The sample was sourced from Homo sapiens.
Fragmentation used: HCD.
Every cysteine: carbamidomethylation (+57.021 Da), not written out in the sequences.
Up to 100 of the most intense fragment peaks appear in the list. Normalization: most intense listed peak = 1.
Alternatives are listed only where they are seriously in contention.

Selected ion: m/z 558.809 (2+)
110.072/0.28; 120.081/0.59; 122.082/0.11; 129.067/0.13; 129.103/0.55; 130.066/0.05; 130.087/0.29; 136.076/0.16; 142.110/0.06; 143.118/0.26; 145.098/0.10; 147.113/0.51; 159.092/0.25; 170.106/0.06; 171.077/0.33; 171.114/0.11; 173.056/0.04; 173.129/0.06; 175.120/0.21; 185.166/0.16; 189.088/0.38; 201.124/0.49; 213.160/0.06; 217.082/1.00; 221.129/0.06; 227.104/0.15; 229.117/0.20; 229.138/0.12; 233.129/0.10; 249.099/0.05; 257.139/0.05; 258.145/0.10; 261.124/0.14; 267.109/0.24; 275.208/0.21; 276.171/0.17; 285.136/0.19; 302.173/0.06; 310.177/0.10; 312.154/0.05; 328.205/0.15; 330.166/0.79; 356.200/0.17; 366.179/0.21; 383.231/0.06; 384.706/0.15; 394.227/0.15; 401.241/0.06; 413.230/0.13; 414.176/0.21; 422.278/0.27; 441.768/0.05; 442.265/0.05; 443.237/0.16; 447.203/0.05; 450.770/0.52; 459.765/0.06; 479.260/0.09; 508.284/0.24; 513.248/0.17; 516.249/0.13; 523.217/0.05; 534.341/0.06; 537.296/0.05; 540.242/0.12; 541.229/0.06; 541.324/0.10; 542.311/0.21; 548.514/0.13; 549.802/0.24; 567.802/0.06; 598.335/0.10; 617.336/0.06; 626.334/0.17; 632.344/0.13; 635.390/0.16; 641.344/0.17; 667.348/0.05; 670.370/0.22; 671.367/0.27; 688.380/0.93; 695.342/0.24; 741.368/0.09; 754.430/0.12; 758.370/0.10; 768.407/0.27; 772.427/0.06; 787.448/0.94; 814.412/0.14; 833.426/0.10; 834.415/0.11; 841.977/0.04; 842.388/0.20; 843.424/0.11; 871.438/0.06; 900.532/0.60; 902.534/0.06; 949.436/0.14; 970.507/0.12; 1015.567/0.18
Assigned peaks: 110.072 immonium H, 120.081 immonium F, 129.103 y1-H2O, 130.087 y1-NH3, 147.113 y1, 185.166 internal LV-CO, 189.088 a2, 201.124 internal DL-CO, 213.160 internal LV, 217.082 b2, 229.117 internal DL, 249.099 internal EH-H2O, 257.139 internal HF-CO, 267.109 internal EH, 275.208 y2, 276.171 internal FK, 285.136 internal HF, 302.173 a3, 312.154 b3-H2O, 330.166 b3, 366.179 internal VEH, 394.227 y6++, 413.230 internal HFK, 414.176 internal EHF, 422.278 y3, 441.768 y7-H2O++, 442.265 y7-H2O++ isotope, 450.770 y7++, 479.260 internal LVEH, 508.284 y8++, 513.248 internal VEHF, 541.324 y4-H2O, 542.311 y4-NH3, 549.802 prec-H2O++, 667.348 a6, 670.370 y5-H2O, 688.380 y5, 695.342 b6, 787.448 y6, 900.532 y7, 970.507 b8, 1015.567 y8
Plausible peptides:
1. TDLVEHFKK - near certain
PTMs: none; Explained intensity: 64%; Bonds covered: 7 of 8; Protein's organism: Homo sapiens